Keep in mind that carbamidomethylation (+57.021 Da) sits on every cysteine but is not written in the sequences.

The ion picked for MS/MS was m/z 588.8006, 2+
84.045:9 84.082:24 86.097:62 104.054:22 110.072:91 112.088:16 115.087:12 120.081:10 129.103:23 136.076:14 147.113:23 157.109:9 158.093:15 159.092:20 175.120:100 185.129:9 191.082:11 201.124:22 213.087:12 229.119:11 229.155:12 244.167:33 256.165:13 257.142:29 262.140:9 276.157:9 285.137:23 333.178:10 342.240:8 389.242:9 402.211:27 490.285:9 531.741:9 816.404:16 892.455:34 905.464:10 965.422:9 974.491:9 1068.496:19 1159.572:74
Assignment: RDVVMTNWR [90%]
Modified residues: none; Theoretical neutral mass: 1175.5870 Da; Error: -0.3 ppm; Bonds covered: 3 of 8; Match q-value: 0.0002
Ions assigned: 104.054 [imm. M], 112.088 [imm. R-NH3], 157.109 [y1-H2O+], 158.093 [y1-NH3+], 159.092 [imm. W], 175.120 [y1+], 816.404 [b7+], 905.464 [y7+]

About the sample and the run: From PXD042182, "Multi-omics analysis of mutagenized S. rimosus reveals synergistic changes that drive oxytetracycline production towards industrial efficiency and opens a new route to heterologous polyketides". In terms of species, the sample is from Streptomyces rimosus subsp. rimosus. Glass-bead lysis in ammonium bicarbonate, trifluoroethanol, DTT/iodoacetamide, trypsin digestion, SepPak cleanup; nanoLC C18 67 min gradient on Q Exactive Plus, data-dependent top 10 HCD; MaxQuant label-free quantification. The protease here was trypsin. The software merged each recognised isotope cluster into one peak at charge 1.